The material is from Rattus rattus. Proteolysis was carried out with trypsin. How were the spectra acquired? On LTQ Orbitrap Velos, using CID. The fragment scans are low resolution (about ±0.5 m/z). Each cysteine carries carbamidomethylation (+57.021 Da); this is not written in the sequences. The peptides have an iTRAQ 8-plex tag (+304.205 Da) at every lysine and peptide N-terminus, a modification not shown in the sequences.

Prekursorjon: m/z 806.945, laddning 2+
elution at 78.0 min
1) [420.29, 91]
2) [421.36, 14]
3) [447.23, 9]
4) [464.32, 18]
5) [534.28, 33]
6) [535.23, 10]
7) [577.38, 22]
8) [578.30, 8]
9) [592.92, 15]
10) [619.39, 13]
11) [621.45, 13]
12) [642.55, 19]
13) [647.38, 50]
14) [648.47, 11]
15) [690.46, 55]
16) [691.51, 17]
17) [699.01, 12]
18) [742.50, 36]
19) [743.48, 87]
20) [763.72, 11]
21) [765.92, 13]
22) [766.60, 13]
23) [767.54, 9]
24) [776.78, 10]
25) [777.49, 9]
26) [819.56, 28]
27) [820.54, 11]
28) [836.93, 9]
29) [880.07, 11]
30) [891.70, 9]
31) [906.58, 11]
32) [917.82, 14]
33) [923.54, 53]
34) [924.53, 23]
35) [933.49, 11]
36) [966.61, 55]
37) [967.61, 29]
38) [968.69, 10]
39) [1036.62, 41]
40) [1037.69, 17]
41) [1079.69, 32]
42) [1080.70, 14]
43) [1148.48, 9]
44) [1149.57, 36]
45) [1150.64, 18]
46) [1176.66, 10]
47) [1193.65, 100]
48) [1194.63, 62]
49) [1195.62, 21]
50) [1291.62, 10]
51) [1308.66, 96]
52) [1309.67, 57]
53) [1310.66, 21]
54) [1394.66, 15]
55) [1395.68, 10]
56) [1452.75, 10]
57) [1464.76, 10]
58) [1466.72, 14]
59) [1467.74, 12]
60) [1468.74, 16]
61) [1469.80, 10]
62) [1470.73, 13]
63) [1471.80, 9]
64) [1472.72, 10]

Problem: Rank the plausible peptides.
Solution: {"DNLFEIITTSR": "99%"}

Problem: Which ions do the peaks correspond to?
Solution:
y4 464.32
y5 577.38
y6 690.46
y7 819.56
y8 966.61
y9 1079.69
y10 1193.65
b1 420.29
b2 534.28
b3 647.38
b5 923.54
b6 1036.62
b7 1149.57
y4-NH3 447.23
y10-NH3 1176.66
b4-NH3 777.49
b5-NH3 906.58
a3 619.39
b1 M+1 421.36
b2 M+1 535.23
y5 M+1 578.30
b3 M+1 648.47
y6 M+1 691.51
y7 M+1 820.54
b5 M+1 924.53
y8 M+1 967.61
b6 M+1 1037.69
y9 M+1 1080.70
b7 M+1 1150.64
y10 M+1 1194.63

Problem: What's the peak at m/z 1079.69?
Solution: At m/z 1079.69 the ion is y9, which denotes the last 9 residues (LFEIITTSR), charge 1+.

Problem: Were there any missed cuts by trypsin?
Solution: No, none.

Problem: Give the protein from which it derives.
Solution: RCG43087, isoform CRA_a (Plekha2, A6IW22, Rattus norvegicus), residues 265 to 275.

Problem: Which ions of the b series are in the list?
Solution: b1, b2, b3, b5, b6 and b7.